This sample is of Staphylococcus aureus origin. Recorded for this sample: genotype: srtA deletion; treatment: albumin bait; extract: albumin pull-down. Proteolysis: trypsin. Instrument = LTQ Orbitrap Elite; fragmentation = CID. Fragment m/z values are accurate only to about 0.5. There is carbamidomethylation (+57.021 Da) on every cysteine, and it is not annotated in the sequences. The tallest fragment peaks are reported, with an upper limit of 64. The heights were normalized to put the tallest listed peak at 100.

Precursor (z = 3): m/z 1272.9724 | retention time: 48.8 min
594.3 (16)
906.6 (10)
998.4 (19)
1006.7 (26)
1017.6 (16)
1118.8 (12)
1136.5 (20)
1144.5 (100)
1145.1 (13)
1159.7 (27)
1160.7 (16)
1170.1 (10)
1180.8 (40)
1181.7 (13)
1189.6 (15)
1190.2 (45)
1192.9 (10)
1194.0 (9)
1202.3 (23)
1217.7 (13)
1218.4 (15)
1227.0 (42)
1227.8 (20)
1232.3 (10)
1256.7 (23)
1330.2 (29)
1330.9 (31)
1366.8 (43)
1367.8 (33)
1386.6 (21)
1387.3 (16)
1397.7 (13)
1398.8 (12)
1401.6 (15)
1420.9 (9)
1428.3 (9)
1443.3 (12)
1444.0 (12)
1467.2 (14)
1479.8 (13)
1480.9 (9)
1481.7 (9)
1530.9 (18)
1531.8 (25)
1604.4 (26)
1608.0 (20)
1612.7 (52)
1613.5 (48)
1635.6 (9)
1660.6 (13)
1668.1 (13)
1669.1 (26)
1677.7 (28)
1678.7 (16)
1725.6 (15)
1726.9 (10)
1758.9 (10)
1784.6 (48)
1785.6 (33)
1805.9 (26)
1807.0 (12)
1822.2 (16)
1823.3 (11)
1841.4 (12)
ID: HLVDEPQNLIKQN(deam)CDQFEKLGEYGFQNALIVR
ID confidence: 55%
Next best: HLVDEPQNLIKQ(deam)NCDQFEKLGEYGFQNALIVR, probability 15%; HLVDEPQN(deam)LIKQNCDQFEKLGEYGFQNALIVR, probability 5%; HLVDEPQ(deam)NLIKQNCDQFEKLGEYGFQNALIVR, probability 5%
Too few site-determining ions to place the modification firmly.
Measured neutral mass: 3815.895 Da
Fragment ions under the best match: 594.3 = b5, 1006.7 = y17²⁺, 1017.6 = y9, 1144.5 = y19²⁺ or b29³⁺, 1159.7 = b10, 1160.7 = b10+i, 1180.8 = y10, 1181.7 = y10+i, 1256.7 = y21-H2O²⁺, 1366.8 = y12, 1367.8 = y12+i, 1386.6 = y23²⁺, 1479.8 = y13, 1480.9 = y13+i, 1530.9 = b13, 1608.0 = y14, 1612.7 = y27²⁺, 1668.1 = y28-H2O²⁺, 1725.6 = y29-H2O²⁺, 1805.9 = b15, 1807.0 = b15+i, 1822.2 = b31²⁺